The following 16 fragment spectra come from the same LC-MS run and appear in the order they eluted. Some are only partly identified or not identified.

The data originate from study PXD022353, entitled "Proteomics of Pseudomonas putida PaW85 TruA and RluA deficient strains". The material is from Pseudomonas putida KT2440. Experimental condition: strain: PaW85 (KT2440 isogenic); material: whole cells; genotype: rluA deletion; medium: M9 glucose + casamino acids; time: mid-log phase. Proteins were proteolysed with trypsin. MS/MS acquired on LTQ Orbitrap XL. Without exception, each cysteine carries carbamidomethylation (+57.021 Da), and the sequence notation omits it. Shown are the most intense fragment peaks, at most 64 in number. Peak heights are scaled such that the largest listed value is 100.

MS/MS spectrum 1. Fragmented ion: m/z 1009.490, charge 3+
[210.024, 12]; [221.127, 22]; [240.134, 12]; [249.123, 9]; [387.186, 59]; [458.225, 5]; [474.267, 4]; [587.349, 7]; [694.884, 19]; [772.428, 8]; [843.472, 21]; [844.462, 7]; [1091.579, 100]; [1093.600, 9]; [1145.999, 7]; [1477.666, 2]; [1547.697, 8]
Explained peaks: y4 at 474.267 | y5 +I at 587.349 | y7 +AN at 772.428 | y8 +A at 843.472 | b14-CH4SO at 1477.666
Possible peptides:
1) M[Oxidation]GIRASDTCAVTFDNCRIPAANILGER as its M+2 isotope (confidence 0.40)
2) M[Oxidation]GIRASDTCAVTFDNCRIPAANLLGER as its M+2 isotope (confidence 0.15)

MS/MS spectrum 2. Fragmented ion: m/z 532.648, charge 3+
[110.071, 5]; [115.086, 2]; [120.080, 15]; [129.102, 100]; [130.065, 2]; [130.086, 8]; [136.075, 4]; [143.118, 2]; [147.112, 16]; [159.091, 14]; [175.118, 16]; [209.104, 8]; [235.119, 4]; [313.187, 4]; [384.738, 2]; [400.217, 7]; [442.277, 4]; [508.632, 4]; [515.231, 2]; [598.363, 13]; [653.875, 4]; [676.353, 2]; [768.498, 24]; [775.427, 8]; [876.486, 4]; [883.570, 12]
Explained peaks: y1 +K at 147.112 | y7^2 at 442.277 | y10^2 +PSK at 598.363 | y13^3 +AKE at 508.632 | b4 at 400.217 | y1-H2O at 129.102 | y1-NH3 at 130.086 | y11-H2O^2 at 653.875 | a2 at 115.086 | internal-PSK at 313.187 | imm(W) at 159.091
Possible peptides:
1) AAKEPSKPWQVLLK as its M+1 isotope (confidence 0.60)

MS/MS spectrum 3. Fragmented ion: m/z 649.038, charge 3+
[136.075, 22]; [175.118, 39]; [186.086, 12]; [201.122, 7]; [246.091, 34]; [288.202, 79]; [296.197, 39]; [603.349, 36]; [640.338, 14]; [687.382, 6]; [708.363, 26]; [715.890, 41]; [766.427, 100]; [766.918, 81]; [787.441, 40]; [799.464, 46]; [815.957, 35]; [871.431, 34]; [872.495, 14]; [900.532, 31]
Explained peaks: y1 +R at 175.118 | y12^2 at 687.382 | y13^2 +G at 715.890 | y15^2 +VT at 815.957 | y16^2 +L at 872.495 | b2 +VT at 201.122 | b3-H2O at 296.197
Possible peptides:
1) VTLVTGPVHLPTPDRVSR as its M+1 isotope (confidence 0.90)

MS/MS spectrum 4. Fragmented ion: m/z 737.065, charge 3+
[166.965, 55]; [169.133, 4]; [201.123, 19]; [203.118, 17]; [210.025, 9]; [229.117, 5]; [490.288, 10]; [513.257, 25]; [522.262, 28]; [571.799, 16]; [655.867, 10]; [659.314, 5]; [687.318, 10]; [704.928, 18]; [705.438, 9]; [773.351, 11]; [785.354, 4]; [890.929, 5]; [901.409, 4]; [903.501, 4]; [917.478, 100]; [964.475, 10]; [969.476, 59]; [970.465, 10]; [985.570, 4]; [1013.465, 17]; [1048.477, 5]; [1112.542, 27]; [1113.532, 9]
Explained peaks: y7 at 785.354 | y9 +DI at 1013.465 | y10 +V at 1112.542 | b13^2 at 655.867 | b10-H2O^2 at 490.288
Possible peptides:
1) RLAKPAATSTVVDICLEVAHG as its M+1 isotope (confidence 0.60)

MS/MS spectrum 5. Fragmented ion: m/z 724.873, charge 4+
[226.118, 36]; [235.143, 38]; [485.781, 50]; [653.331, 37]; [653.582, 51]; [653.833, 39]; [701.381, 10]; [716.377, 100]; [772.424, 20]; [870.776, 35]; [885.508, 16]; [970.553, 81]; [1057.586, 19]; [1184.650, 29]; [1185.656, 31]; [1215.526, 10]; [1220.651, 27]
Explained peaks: y6 at 701.381 | y8 +AI at 885.508 | y12^2 at 653.331 | b5^2 at 235.143 | y12^2+i at 653.833
Possible peptides:
1) ARALGWAPTYPSYREGYAAILESQKP as its M+1 isotope (confidence 0.40)
2) EQDVAGLPLDDLSASERQTLLNEARR (confidence 0.10)

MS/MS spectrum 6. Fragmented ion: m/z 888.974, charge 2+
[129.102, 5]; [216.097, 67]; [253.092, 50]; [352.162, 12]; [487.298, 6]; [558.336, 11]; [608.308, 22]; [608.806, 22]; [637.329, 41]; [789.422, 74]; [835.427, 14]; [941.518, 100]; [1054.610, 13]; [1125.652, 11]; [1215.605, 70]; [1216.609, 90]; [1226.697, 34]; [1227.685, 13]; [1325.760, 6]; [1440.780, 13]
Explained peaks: y8 at 941.518 | y9 +L at 1054.610 | y10 +A at 1125.652 | y11 +T at 1226.697 | y12 +V at 1325.760 | y13 +D at 1440.780 | y14^2 +H at 789.422 | b8 at 835.427 | y1-H2O at 129.102 | internal-HDV at 352.162
Possible peptides:
1) TPHDVTALPAWQALQK as its M+1 isotope (confidence 0.90)

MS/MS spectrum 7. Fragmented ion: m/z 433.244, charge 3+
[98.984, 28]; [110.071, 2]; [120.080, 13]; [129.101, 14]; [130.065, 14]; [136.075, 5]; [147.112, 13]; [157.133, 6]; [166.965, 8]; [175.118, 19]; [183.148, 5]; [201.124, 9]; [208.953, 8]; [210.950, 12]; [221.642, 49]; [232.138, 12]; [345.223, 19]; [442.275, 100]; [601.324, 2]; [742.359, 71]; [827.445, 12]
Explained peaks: y1 +R at 175.118 | y2 +G at 232.138 | y3 +L at 345.223 | y4 +P at 442.275 | y4^2 at 221.642 | b6 at 742.359
Possible peptides:
1) NLRDWGIPLGR as its M+1 isotope (confidence 0.99)

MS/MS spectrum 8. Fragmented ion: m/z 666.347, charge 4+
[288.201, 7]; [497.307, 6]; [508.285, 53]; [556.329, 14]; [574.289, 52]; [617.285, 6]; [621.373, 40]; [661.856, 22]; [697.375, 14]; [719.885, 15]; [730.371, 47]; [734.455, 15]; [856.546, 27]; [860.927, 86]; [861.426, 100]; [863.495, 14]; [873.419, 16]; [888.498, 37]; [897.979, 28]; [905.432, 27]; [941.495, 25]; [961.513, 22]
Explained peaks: y2 +LR at 288.201 | y11^2 at 661.856 | y12^2 +A at 697.375 | y15^2 +PDD at 860.927 | y15^3 at 574.289 | b6 at 617.285 | b7 +L at 730.371 | y15^2+i at 861.426
Possible peptides:
1) IFDPSGLPLPDDAPDSHEKVLELR as its M+2 isotope (confidence 0.90)

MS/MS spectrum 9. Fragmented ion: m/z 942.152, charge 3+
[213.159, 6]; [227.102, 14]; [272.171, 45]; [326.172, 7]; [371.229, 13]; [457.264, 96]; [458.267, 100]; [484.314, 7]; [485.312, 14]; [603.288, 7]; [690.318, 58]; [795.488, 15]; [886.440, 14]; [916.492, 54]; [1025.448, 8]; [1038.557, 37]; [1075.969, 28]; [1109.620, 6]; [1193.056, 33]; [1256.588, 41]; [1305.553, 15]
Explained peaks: y7 at 795.488 | y10 +GAD at 1038.557 | y11 +A at 1109.620 | b6 at 690.318 | b8 +PV at 886.440 | internal-GITV at 371.229
Possible peptides:
1) GTRYPDPVKAALDAEEAGADGITVHLR as its M+2 isotope (confidence 0.60)

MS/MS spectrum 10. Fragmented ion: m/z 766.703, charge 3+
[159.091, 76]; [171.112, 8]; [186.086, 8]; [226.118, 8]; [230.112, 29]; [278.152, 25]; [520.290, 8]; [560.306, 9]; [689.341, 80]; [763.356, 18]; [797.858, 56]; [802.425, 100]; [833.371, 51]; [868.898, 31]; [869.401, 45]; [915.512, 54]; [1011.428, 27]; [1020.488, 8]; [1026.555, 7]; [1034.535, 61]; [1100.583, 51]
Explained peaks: y6 at 689.341 | y7 +I at 802.425 | y8 +L at 915.512 | y10 +GQ at 1100.583 | b8 at 1011.428 | b14^2 at 869.401 | b2-NH3 at 226.118 | internal-GQ at 186.086 | imm(W) at 159.091
Possible peptides:
1) NKFQFGCEWGQLIENGELK as its M+1 isotope (confidence 0.75)
2) NKFQFGCEWGQLIEDGQLK as its M+1 isotope (confidence 0.10)

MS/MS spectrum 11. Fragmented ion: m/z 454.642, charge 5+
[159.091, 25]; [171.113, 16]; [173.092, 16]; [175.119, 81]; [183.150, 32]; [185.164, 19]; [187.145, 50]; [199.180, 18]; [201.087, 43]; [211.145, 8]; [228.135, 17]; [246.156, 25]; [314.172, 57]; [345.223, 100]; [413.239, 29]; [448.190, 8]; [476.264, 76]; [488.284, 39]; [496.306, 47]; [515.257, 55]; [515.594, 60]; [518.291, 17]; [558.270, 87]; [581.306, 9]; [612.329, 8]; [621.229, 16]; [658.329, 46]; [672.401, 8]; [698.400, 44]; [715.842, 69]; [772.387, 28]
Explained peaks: y1 +R at 175.119 | y2 +A at 246.156 | y9^2 at 558.270 | y11^2 +SL at 658.329 | y12^2 +D at 715.842 | y13^2 +L at 772.387 | y13^3 at 515.257 | b2 +AE at 201.087 | b3 +L at 314.172 | b4 +V at 413.239 | b6 +QA at 612.329 | a2 at 173.092 | internal-VQ at 228.135 | y13^3+i at 515.594
Possible peptides:
1) AELVQALLDSLHETHDHLAR as its M+1 isotope (confidence 0.99)

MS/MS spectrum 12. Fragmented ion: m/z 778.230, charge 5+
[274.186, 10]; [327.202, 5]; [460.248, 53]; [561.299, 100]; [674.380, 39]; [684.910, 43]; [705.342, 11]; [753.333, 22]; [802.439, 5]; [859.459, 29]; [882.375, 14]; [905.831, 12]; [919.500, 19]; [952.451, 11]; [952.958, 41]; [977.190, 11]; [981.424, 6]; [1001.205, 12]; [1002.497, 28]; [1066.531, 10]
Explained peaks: y2 +VR at 274.186 | y4 +GE at 460.248 | y5 +T at 561.299 | y6 +I at 674.380 | y8 +GA at 802.439 | y9 +G at 859.459
Possible peptides:
1) VIPLGSLLWLSTTRPDGSPVIRPVGAQDTGGAITGEVR as its M+1 isotope (confidence 0.30)
2) VIPLGSLLWLSTTRPDGTPVVRPVGAQDTGGAITGEVR as its M+1 isotope (confidence 0.30)

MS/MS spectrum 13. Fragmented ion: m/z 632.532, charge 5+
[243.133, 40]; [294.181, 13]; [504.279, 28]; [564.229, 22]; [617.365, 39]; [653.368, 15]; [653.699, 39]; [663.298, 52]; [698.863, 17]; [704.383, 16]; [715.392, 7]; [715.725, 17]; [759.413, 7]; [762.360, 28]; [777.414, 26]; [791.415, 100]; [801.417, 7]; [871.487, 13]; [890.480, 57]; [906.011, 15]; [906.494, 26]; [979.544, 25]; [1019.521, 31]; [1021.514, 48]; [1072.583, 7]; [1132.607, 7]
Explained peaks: y2 +FK at 294.181 | y7 at 871.487 | y16^2 at 906.011 | y17^2 +F at 979.544 | y17^3 at 653.368 | y18^2 +W at 1072.583 | y18^3 at 715.392 | y20^3 +GE at 777.414 | y17^3+i at 653.699 | y18^3+i at 715.725
Possible peptides:
1) AVLESWAAGEWFTSRPAIADKYTLTVFK as its M+1 isotope (confidence 0.60)

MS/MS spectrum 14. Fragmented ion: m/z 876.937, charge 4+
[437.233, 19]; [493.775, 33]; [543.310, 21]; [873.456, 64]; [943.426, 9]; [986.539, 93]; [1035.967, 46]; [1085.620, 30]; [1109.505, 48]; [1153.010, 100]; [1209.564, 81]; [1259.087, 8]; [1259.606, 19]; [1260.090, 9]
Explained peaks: y14^2 at 943.426 | y16^2 +NA at 1035.967 | y17^2 +F at 1109.505 | y18^2 +S at 1153.010 | y19^2 +L at 1209.564 | y20^2 +V at 1259.087 | b9 at 873.456 | b9^2 at 437.233 | b10 +L at 986.539 | b10^2 at 493.775 | b11 +V at 1085.620 | b11^2 at 543.310
Possible peptides:
1) LRPYGSAGALVLSFNALEQYYQDQGRDWER as its M+2 isotope (confidence 0.60)

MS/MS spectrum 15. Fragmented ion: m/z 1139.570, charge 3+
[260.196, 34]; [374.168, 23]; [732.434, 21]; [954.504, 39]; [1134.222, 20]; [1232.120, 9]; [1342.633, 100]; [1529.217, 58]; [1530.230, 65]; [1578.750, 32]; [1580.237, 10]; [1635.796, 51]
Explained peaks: y2 +LK at 260.196 | y6 at 732.434 | b9 at 954.504 | b23^2 at 1342.633 | b26^2 +PFE at 1529.217 | b27^2 +V at 1578.750 | internal-PFE at 374.168
Possible peptides:
1) GGLREQVVDAMTTNETLWFRDTYPFEVLK as its M+1 isotope (confidence 0.60)

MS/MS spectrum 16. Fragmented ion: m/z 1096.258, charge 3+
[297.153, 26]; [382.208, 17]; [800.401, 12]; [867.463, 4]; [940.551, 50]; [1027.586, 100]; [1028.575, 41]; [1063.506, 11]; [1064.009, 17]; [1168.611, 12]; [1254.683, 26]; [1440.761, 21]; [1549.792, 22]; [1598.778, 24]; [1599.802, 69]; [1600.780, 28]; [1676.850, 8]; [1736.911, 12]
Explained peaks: y9 at 940.551 | y10 +S at 1027.586 | y12 +NI at 1254.683 | y13 +W at 1440.761 | y16 +PAQ at 1736.911 | b8 at 867.463 | b11 +PGF at 1168.611 | b15 at 1549.792 | internal-PQA at 297.153 | internal-PVGQ at 382.208
Possible peptides:
1) WPQALASLPGFPVGQPAQWNISPGASVLIQR as its M+1 isotope (confidence 0.60)